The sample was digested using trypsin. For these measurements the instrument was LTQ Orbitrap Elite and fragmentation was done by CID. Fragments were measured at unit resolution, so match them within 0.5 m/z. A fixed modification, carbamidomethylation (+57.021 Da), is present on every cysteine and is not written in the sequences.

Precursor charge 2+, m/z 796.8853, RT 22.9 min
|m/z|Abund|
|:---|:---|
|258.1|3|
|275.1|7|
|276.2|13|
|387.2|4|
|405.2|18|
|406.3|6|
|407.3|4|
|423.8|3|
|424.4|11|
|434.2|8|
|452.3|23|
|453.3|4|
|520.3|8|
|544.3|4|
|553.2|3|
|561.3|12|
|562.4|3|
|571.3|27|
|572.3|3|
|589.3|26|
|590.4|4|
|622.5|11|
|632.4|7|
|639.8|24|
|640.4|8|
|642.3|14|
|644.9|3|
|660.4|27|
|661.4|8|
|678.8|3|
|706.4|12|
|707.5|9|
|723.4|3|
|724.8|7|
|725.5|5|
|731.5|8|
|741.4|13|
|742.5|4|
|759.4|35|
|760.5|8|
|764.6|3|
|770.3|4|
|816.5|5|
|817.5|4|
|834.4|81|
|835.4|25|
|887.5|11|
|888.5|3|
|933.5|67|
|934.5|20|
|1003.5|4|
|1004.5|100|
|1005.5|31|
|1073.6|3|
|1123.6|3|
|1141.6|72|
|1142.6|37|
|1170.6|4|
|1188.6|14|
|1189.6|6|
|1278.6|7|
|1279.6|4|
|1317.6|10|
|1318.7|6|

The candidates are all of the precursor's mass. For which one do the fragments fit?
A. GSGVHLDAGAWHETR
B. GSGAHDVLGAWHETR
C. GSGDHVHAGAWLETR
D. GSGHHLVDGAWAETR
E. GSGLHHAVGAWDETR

Option E.

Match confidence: very strong, 99%
Explained peaks:
m/z 276.2: y2
m/z 387.2: y3-H2O
m/z 405.2: y3
m/z 406.3: y3 M+1
m/z 424.4: a5
m/z 434.2: b5-H2O
m/z 452.3: b5
m/z 453.3: b5 M+1
m/z 520.3: y4
m/z 561.3: a6
m/z 571.3: b6-H2O
m/z 589.3: b6
m/z 590.4: b6 M+1
m/z 632.4: a7
m/z 639.8: y11²⁺
m/z 642.3: b7-H2O
m/z 660.4: b7
m/z 661.4: b7 M+1
m/z 706.4: y5
m/z 731.5: a8
m/z 741.4: b8-H2O
m/z 742.5: b8-H2O M+1
m/z 759.4: b8
m/z 760.5: b8 M+1
m/z 816.5: b9
m/z 834.4: y7
m/z 835.4: y7 M+1
m/z 887.5: b10
m/z 888.5: b10 M+1
m/z 933.5: y8
m/z 934.5: y8 M+1
m/z 1004.5: y9
m/z 1005.5: y9 M+1
m/z 1073.6: b11
m/z 1123.6: y10-H2O
m/z 1141.6: y10
m/z 1142.6: y10 M+1
m/z 1170.6: b12-H2O
m/z 1188.6: b12
m/z 1189.6: b12 M+1
m/z 1278.6: y11
m/z 1279.6: y11 M+1
m/z 1317.6: b13
m/z 1318.7: b13 M+1